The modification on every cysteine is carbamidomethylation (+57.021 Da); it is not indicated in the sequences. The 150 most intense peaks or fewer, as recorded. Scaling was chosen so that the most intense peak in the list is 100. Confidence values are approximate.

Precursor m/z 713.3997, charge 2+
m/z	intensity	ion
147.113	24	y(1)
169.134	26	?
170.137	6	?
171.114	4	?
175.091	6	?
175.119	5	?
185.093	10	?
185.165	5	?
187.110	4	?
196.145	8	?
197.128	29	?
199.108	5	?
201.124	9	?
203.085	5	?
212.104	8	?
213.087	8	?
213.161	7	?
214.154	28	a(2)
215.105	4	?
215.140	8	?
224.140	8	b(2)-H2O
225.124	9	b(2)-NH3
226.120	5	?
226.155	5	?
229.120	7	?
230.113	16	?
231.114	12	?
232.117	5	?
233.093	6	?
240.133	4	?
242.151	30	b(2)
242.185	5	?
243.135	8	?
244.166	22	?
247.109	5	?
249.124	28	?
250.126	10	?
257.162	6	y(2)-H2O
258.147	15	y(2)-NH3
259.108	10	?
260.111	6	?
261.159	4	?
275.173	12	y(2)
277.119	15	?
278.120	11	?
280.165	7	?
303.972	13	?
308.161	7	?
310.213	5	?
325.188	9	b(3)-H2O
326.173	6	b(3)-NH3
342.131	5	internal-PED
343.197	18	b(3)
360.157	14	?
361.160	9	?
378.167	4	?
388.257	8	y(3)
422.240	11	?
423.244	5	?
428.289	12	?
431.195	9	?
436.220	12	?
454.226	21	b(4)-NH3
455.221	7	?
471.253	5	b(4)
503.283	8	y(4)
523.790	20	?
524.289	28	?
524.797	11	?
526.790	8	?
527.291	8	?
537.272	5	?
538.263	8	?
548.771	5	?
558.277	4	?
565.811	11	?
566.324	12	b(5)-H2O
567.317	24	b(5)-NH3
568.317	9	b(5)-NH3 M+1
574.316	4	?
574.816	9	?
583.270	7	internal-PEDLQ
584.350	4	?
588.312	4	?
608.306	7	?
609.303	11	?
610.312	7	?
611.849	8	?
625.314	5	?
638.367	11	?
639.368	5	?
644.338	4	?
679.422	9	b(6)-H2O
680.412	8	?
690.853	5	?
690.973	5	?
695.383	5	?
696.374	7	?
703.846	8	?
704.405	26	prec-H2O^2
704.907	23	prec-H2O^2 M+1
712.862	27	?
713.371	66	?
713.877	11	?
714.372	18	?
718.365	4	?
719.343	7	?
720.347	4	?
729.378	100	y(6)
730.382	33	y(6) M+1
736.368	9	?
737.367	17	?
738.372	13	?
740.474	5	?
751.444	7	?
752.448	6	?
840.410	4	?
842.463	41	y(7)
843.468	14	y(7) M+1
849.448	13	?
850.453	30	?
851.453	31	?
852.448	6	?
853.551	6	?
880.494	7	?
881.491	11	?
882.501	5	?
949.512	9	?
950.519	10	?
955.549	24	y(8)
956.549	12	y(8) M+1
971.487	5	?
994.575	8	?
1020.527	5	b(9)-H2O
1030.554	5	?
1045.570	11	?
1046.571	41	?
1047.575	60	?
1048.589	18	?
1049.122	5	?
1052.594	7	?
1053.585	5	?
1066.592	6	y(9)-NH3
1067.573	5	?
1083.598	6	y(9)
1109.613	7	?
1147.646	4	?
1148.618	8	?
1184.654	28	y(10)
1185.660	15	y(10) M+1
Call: QLTQLLPEDLQK (0.99)
Mods: none | Molecular formula: C63H108N16O21 | Theoretical neutral mass: 1424.7875 Da | Error: -1.9 ppm | Intensity explained: 34% | Backbone bonds with an ion: 9 of 11 | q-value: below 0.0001 | From protein: 5'-deoxynucleotidase HDDC2 (HDDC2, Q0P565) | Protein positions: 109-120 | Precursor neutral mass: 1424.785 Da

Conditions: organism=Bos taurus. Sample conditions: material: testes parenchyma. The digesting enzyme was trypsin. Which instrument and fragmentation? Q Exactive and HCD.